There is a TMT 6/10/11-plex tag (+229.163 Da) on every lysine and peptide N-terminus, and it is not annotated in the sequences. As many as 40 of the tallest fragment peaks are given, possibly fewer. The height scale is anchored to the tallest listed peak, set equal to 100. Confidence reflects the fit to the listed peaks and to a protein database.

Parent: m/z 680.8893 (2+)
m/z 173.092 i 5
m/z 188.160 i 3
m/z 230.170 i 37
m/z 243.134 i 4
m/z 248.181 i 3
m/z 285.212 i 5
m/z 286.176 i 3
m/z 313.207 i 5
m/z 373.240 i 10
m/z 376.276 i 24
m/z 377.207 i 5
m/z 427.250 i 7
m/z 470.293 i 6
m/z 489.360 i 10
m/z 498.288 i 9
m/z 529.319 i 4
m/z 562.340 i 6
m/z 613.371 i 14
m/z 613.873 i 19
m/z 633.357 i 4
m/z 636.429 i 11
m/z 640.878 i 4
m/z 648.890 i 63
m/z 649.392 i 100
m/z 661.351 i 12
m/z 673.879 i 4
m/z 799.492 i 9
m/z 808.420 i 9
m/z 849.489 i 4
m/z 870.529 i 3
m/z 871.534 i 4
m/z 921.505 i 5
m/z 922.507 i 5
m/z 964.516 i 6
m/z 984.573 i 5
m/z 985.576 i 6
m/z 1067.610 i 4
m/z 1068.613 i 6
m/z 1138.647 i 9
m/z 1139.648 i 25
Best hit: M[+15.9949]NAYFLK
Confidence in the match: 0.99
Alternative assignments: none
Calculated mass: 1359.7626 Da
Error: +1.0 ppm
Intensity explained: 68%
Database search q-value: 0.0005
From protein: Multifunctional fusion protein (P5CDh1, Q8T3P0)
Protein positions: 181-187
Annotated peaks: 230.170 is intact tag | 376.276 is y(1) | 377.207 is b(1) | 427.250 is y(5)-NH3++ | 489.360 is y(2) | 498.288 is b(3)-CH4SO | 636.429 is y(3) | 648.890 is p-CH4SO++ | 649.392 is p-CH4SO++ iso1 | 661.351 is b(4)-CH4SO | 799.492 is y(4) | 808.420 is b(5)-CH4SO | 870.529 is y(5) | 871.534 is y(5) iso1 | 921.505 is b(6)-CH4SO | 922.507 is b(6)-CH4SO iso1 | 984.573 is y(6) | 985.576 is y(6) iso1

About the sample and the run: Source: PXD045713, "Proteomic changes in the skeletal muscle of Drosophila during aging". Sample origin: Drosophila melanogaster. Sample details: run type: fraction series; strain: w1118; material: thorax (skeletal muscle), male; mixed conditions: age 1 week and 8 weeks; fraction: 15. Cleavage enzyme: trypsin. Instrument = Orbitrap Fusion; fragmentation = HCD.